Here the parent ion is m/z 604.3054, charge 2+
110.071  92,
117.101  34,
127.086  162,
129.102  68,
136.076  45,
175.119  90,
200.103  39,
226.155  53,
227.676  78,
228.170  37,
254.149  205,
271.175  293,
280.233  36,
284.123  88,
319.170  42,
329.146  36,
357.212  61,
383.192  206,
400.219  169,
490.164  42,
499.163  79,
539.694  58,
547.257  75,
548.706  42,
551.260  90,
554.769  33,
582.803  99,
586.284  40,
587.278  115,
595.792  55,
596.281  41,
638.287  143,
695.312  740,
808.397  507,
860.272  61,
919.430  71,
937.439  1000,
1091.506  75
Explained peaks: 175.12: y1, 254.15: b2-NH3, 271.18: b2, 319.17: y3, 383.19: b3-NH3, 400.22: b3, 551.26: y5, 554.77: y10(2+), 595.79: precursor-NH3(2+), 638.29: y6, 695.31: y7, 808.40: y8, 919.43: y9-H2O, 937.44: y9, 1091.51: y10-NH3
Ranking:
  VK(carb)EIGSTMSGR (prob. 90%)
Formula: C48H86N16O18S | Theoretical neutral mass: 1206.6027 Da | Precursor error: -5.3 ppm | Share of listed intensity explained: 72% | Bond coverage: 8 of 10 | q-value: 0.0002 | Taxon: Homo sapiens | Measured neutral mass: 1206.596 Da | Residues the ladder does not order: T7-M8, S9-G10

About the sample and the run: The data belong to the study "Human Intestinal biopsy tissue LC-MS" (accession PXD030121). Derived from Homo sapiens. Sample conditions: material: colon biopsy tissue; clinical group: severe ulcerative colitis; treatment: none (no infliximab history). Protein cleavage by trypsin. Fragmentation: HCD; instrument: Orbitrap Exploris 480.